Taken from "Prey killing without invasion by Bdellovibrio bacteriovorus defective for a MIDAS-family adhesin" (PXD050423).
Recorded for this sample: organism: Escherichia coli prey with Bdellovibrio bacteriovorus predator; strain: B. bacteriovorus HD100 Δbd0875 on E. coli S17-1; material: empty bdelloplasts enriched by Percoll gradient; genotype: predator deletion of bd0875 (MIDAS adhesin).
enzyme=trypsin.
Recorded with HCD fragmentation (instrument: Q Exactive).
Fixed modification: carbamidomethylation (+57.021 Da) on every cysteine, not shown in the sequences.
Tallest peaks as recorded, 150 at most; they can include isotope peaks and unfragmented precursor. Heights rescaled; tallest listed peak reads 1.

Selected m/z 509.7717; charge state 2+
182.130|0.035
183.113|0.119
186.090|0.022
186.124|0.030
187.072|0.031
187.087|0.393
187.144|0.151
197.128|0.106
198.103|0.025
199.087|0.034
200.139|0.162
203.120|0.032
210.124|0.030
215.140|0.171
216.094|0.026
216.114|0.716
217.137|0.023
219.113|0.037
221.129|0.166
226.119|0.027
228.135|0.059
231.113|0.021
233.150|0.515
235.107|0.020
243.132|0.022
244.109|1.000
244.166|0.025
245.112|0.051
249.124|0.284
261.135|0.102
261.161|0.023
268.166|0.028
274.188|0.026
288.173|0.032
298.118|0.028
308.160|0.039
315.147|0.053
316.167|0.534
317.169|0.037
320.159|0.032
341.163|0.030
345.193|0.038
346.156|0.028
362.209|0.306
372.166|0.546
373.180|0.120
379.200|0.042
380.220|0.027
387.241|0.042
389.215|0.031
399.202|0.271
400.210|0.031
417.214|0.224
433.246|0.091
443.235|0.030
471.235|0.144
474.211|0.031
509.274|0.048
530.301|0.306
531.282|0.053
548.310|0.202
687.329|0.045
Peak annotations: y2 +TL = 233.150, y3 +F = 380.220, y5 +PA = 548.310, b2 +GW = 244.109, b3 +Q = 372.166, b4 +V = 471.235, y2-18 = 215.140, y3-18 = 362.209, y4-18 = 433.246, y5-18 = 530.301, a2 = 216.114, int(VP) = 197.128, int(QV-28) = 200.139, int(AF) = 219.113, int(FT-28) = 221.129, int(QV) = 228.135, int(FT-18) = 231.113, int(FT) = 249.124, int(VPA) = 268.166, int(WQ) = 315.147, int(PAF) = 316.167, int(AFT) = 320.159, int(PAFT) = 417.214, b2+i = 245.112, int(PAF)+i = 317.169
Call: GWQVPAFTL
Reliability: 98%
Modified residues: none
Theoretical neutral mass: 1017.5284 Da
Error: +0.5 ppm
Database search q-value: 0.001
Measured neutral mass: 1017.529 Da
Termini: one end was not made by the enzyme
Order not shown by the fragments: G1-W2, P5-A6, T8-L9